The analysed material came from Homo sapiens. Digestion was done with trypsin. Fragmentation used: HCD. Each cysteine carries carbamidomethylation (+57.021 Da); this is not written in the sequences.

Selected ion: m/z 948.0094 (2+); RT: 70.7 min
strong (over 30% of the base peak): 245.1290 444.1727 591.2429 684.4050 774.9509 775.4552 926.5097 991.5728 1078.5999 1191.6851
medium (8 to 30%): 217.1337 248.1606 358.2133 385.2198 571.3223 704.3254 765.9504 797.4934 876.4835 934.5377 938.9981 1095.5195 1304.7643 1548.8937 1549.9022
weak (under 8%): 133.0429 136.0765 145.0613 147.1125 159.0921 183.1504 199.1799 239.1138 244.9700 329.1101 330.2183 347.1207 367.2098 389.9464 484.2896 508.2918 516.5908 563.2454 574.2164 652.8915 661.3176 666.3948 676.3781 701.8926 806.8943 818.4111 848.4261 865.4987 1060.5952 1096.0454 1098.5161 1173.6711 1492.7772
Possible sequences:
1) [Carbamyl]-TSDPFILSGHILSVHTK 0.99
Modifications: carbamylation on the N-terminus | Chemical formula: C85H135N23O26 | Theoretical neutral mass: 1893.9949 Da | Matched intensity: 85% | Bond coverage: 15 of 16 | Protein match: Zinc finger protein 711 (ZNF711, Q9Y462) | Neutral mass: 1894.004 Da | Stretches of unproven order: S2-D3
Fragment assignments: 145.0613 -> b1; 147.1125 -> y1; 217.1337 -> int. PF-CO; 239.1138 -> int. HT; 245.1290 -> int. PF; 248.1606 -> y2; 329.1101 -> b3-H2O; 347.1207 -> b3; 358.2133 -> int. PFI; 367.2098 -> y3-H2O; 385.2198 -> y3; 444.1727 -> b4; 484.2896 -> y4; 563.2454 -> a5; 571.3223 -> y5; 591.2429 -> b5; 652.8915 -> y12++; 666.3948 -> y6-H2O; 684.4050 -> y6; 704.3254 -> b6; 765.9504 -> y14-H2O++; 774.9509 -> y14++; 775.4552 -> y14++ iso1; 797.4934 -> y7; 934.5377 -> y8; 938.9981 -> precursor-H2O++; 991.5728 -> y9; 1060.5952 -> y10-H2O; 1078.5999 -> y10; 1098.5161 -> b10; 1173.6711 -> y11-H2O; 1191.6851 -> y11; 1304.7643 -> y12; 1492.7772 -> b14-H2O; 1548.8937 -> y14; 1549.9022 -> y14 iso1